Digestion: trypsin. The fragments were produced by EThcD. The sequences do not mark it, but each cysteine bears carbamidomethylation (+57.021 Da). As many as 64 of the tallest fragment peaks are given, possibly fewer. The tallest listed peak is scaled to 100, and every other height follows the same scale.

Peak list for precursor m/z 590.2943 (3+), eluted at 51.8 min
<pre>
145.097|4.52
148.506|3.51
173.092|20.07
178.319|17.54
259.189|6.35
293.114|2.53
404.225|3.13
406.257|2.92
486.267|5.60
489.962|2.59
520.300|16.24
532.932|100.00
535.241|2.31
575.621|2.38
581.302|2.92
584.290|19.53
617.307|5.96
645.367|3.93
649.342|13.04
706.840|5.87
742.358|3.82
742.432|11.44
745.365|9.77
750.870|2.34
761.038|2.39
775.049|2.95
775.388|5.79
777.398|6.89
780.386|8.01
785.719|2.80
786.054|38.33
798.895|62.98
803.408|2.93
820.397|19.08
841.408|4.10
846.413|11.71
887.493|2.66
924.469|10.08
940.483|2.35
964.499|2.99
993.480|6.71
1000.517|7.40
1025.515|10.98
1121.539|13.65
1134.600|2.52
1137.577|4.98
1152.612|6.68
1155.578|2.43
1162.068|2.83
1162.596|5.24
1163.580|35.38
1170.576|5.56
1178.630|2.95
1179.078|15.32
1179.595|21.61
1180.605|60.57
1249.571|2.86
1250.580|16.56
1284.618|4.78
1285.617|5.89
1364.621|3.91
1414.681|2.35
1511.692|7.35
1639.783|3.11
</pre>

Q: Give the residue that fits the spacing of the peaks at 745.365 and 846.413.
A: Spacing 101.048 -> threonine (T), residue mass 101.048.

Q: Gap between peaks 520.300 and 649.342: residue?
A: The observed gap, 129.042, agrees with the residue mass of glutamate (E), 129.043.

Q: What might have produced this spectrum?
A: ATPAQMQTFQENFKK, 0.99

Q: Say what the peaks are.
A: y7 940.483 | y13 2+ 798.895 | y13 3+ 532.932 | z2 259.189 | z3 406.257 | z4 520.300 | z5 649.342 | z6 777.398 | z7 924.469 | z8 1025.515 | z10 1284.618 | z11 2+ 706.840 | z12 2+ 742.358 | z14 2+ 841.408 | b2 173.092 | c5 486.267 | c6 617.307 | c7 745.365 | c8 846.413 | c9 993.480 | c10 1121.539 | c11 1250.580 | c12 1364.621 | c13 1511.692 | c14 1639.783 | c14 2+ 820.397 | z10+H 1285.617 | c11-H 1249.571 | a2 145.097 | p-H2O 3+ 584.290
Probably co-isolated: YEELQITAGR [z=2] - b2 293.114 | y4 404.225 | b4 535.241 | y6 645.367 | y8 887.493